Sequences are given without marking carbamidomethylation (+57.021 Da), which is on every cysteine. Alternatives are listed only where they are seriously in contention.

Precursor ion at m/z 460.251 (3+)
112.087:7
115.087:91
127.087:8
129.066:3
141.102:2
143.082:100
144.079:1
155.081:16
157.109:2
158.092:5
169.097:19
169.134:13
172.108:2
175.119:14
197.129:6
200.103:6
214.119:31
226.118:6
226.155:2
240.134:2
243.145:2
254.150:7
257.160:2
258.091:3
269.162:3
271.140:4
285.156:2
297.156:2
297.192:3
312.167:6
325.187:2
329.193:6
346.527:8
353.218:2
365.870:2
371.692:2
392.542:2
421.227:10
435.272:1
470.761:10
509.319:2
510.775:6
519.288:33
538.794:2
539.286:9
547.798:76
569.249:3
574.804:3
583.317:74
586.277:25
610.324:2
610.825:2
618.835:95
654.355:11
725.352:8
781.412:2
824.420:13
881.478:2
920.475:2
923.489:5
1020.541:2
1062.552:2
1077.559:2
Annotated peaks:
y1 +R	175.12
y3 +PG	329.19
y5 +PC	586.28
y6++ +R	371.69
y7++ +V	421.23
y8++ +V	470.76
y9++ +P	519.29
y10++ +G	547.80
y11++ +A	583.32
y12++ +A	618.84
y13++ +A	654.36
b2 +AA	143.08
b3 +A	214.12
b4 +A	285.16
y1-H2O	157.11
y1-NH3	158.09
y3-NH3	312.17
y5-NH3	569.25
y6-NH3	725.35
y7-NH3	824.42
y8-NH3	923.49
y9-NH3	1020.54
y9-NH3++	510.78
y10-NH3	1077.56
y10-NH3++	539.29
y11-NH3++	574.80
y12-NH3++	610.32
a2	115.09
a4	257.16
internal-GP-CO	127.09
internal-AG	129.07
internal-GP	155.08
internal-PV-CO	169.13
internal-PV	197.13
internal-AAG	200.10
internal-AGP	226.12
internal-GPV	254.15
internal-PC	258.09
internal-AAAG	271.14
internal-AAGP	297.16
internal-AGPV	325.19
internal-GPVV	353.22
imm(R-NH3)	112.09
y12-NH3++ 13C	610.83
Interpretation: AAAAGPVVRPCPGR
Confidence: confident, 99%
Chemical formula: C58H99N21O16S | Share of listed intensity explained: 92% | Backbone bonds with an ion: 11 of 13 | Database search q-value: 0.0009 | Precursor neutral mass: 1377.731 Da | Peptide ends: one end was not made by the enzyme | Stretches of unproven order: P10-C11, P12-G13

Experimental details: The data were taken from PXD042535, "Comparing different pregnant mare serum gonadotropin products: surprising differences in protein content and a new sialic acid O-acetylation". The sample material stems from Equus caballus. Digestion was done with trypsin. What were the spectra measured on? Q Exactive.